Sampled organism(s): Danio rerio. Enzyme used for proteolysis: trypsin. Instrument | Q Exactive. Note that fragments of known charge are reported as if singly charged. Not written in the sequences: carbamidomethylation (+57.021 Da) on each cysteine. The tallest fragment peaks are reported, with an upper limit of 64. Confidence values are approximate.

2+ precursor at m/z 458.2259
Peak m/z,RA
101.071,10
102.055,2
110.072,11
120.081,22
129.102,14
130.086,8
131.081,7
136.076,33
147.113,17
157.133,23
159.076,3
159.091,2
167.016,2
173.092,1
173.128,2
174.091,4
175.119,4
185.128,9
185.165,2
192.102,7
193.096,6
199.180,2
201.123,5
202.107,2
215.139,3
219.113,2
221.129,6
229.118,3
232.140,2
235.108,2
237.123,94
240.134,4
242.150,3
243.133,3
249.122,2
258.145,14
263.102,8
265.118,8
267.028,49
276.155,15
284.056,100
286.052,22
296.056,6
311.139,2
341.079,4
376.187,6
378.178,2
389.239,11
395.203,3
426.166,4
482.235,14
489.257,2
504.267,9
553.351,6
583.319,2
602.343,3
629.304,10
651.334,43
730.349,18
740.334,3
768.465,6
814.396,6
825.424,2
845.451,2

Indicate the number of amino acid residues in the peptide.
7 residues.

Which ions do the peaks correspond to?
147.113 [y1 +K]; 276.155 [y2 +E]; 389.239 [y3 +I]; 504.267 [y4 +D]; 651.334 [y5 +F]; 814.396 [y6 +Y]; 265.118 [b2 +TY]; 129.102 [y1-H2O]; 130.086 [y1-NH3]; 258.145 [y2-H2O]; 237.123 [a2]; 376.187 [FDI internal]; 426.166 [YFD internal]; 102.055 [immonium E]; 120.081 [immonium F]; 136.076 [immonium Y]

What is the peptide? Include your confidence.
TYFDIEK
How sure: 99%
Also possible: n/a

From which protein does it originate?
ATP synthase peripheral stalk subunit F6, mitochondrial (si:ch211-140m22.7, A0A8M3B5K9), residues 78 to 84.